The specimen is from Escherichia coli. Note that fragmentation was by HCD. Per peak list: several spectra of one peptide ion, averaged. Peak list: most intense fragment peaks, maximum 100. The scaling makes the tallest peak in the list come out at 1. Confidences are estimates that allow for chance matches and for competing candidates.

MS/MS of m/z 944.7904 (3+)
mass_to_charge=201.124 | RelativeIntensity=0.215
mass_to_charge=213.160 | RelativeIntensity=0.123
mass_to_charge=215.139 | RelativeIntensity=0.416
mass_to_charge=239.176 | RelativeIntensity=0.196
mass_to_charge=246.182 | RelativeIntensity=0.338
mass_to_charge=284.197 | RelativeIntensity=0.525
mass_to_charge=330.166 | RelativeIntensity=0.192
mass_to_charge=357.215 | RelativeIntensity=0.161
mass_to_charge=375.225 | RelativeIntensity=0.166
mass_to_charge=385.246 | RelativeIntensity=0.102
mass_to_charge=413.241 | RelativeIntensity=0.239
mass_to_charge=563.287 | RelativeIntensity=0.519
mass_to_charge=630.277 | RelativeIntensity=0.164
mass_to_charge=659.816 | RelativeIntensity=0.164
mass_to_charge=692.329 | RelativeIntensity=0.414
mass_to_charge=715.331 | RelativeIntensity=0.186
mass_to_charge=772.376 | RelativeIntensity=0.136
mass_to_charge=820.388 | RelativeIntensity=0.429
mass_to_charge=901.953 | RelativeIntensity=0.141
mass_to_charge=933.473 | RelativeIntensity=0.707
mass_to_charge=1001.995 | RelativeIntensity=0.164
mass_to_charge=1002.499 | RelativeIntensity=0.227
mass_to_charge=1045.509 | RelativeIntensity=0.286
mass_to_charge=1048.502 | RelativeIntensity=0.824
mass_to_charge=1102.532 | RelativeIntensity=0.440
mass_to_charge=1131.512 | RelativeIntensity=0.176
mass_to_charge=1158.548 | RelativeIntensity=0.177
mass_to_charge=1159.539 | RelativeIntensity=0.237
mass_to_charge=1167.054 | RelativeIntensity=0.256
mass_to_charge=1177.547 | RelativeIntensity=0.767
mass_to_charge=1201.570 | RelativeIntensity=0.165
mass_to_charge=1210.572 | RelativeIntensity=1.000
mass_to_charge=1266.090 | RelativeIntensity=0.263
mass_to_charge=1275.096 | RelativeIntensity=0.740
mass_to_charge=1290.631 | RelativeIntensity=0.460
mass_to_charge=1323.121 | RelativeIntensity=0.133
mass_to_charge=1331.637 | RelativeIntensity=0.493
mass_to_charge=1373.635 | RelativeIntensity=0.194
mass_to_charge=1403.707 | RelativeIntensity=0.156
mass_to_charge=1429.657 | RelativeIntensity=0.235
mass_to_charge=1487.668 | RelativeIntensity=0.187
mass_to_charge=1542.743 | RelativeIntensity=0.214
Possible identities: {"AVIESENSAERDQLLEN[Deamidated]LQEGMEVK": "almost certain, 99%"}
Molecular formula: C117H194N32O47S
Matched intensity: 86%
Source protein: Small ribosomal subunit protein bS1 (rpsA, P0AG67)
Position in protein: 172-196
Stretches of unproven order: A1-V2, A9-E10, R11-Q13, G21-M22, V24-K25
Annotation: {"internal-VI": 213.16, "y2": 246.18, "b3": 284.20, "internal-IES": 330.17, "y3-H2O": 357.22, "y3": 375.23, "a4": 385.25, "b4": 413.24, "y5": 563.29, "y6": 692.33, "b13^2+": 715.33, "y7": 820.39, "y15^2+": 901.95, "y8": 933.47, "y17^2+": 1002.00, "y17^2+ 13C": 1002.50, "y18^2+": 1045.51, "y9": 1048.50, "y19^2+": 1102.53, "y20-NH3^2+": 1158.55, "y10-H2O": 1159.54, "y20^2+": 1167.05, "y10": 1177.55, "y21-H2O^2+": 1201.57, "y21^2+": 1210.57, "y22-H2O^2+": 1266.09, "y22^2+": 1275.10, "y11": 1290.63, "y23-NH3^2+": 1323.12, "y23^2+": 1331.64, "y12": 1403.71, "b13": 1429.66, "b14": 1542.74}